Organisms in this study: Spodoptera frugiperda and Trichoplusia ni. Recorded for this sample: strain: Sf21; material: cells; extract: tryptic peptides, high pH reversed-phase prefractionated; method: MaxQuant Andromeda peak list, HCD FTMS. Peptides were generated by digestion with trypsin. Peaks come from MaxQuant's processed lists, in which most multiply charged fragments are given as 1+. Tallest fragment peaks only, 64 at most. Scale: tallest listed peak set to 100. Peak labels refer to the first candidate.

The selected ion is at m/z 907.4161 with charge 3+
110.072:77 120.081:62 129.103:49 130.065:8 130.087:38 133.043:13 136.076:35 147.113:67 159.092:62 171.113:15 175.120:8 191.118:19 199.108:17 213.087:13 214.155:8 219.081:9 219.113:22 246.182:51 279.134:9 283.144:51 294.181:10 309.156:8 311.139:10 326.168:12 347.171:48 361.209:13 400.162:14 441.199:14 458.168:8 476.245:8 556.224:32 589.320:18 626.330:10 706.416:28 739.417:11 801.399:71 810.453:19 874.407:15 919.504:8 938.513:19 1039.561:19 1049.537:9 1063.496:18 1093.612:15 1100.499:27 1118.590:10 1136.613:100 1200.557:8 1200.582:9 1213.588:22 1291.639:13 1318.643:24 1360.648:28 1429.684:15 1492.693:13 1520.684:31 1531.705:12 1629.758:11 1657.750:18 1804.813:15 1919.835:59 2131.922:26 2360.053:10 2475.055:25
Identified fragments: 147.11: y1; 246.18: y2; 361.21: y3; 589.32: y5; 801.40: y7; 1063.50: y9; 1200.56: y10; 874.41: b7; 1100.50: b9; 1213.59: b10; 1360.65: b11; 1520.68: b12; 1657.75: b13; 1804.81: b14; 1919.84: b15; 2131.92: b17; 2475.06: b20; 129.10: y1-H2O; 130.09: y1-NH3; 458.17: b4-H2O; 1492.69: a12; 1629.76: a13; 213.09: internal DP; 400.16: internal HFD; 441.20: internal DPDL; 556.22: internal PDLDD; 110.07: imm(H); 120.08: imm(F); 133.04: imm(C(cam)); 159.09: imm(W)
What it could be:
1) DSWSLERPEIFC[Carbamidomethyl]HFDPDLDDVK	99%
Mods: carbamidomethylation on C12
Matched intensity: 59%
Bond coverage: 12 of 21
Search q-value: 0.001
Precursor neutral mass: 2719.226 Da